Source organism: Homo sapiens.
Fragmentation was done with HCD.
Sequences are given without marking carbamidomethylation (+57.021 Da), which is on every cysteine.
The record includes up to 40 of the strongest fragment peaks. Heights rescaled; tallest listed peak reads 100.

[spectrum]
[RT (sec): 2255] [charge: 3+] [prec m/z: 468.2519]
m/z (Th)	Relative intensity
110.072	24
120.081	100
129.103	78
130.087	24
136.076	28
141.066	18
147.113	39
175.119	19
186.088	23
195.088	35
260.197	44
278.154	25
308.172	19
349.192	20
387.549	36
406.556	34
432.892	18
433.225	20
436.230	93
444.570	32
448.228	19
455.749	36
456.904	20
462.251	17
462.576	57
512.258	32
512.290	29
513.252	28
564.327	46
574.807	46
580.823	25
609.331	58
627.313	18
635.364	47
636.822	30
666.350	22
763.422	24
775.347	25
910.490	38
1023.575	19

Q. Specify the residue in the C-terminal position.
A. N, that is, asparagine.

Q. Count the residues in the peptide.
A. Number of residues: 12.

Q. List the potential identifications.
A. ANGHLFQAKRFN
Conf.: 99%

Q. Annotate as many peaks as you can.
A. 436.230 = y3, 564.327 = y4, 635.364 = y5, 763.422 = y6, 910.490 = y7, 455.749 = y7^2, 1023.575 = y8, 512.290 = y8^2, 580.823 = y9^2, 387.549 = y9^3, 609.331 = y10^2, 406.556 = y10^3, 666.350 = y11^2, 444.570 = y11^3, 186.088 = b2, 462.251 = prec-18^3, 462.576 = prec-17^3, 195.088 = int(GH), 308.172 = int(GHL), 110.072 = immonium H, 120.081 = immonium F